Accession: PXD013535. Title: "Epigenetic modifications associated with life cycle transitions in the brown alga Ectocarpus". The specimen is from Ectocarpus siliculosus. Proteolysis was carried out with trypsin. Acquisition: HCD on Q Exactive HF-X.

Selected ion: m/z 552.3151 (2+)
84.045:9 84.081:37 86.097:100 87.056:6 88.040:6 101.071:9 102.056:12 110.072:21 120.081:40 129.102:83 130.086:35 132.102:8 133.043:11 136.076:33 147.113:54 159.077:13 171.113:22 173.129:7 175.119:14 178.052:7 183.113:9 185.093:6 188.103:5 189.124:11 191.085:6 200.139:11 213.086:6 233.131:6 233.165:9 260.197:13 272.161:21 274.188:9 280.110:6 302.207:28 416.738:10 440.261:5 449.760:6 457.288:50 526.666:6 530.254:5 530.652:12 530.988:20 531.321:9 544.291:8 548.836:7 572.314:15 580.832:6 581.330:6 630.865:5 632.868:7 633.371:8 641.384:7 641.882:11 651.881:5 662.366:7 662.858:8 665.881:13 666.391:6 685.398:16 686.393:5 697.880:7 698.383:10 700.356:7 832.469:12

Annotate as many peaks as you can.
y1 +R at 175.119, y4 +PKG at 457.288, y5 +D at 572.314, y6 +L at 685.398, y7 +F at 832.469, y7++ at 416.738, b2 +TG at 159.077, b3 +L at 272.161, y4-NH3 at 440.261, K-NH3 immonium at 84.081, L/I immonium at 86.097, D immonium at 88.040, F immonium at 120.081

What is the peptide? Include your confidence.
TGLFLDPKGR
Confidence: near certain, 99%

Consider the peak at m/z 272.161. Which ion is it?
The peak at m/z 272.161 comes from b3, that is, the first 3 residues (TGL), charge 1+.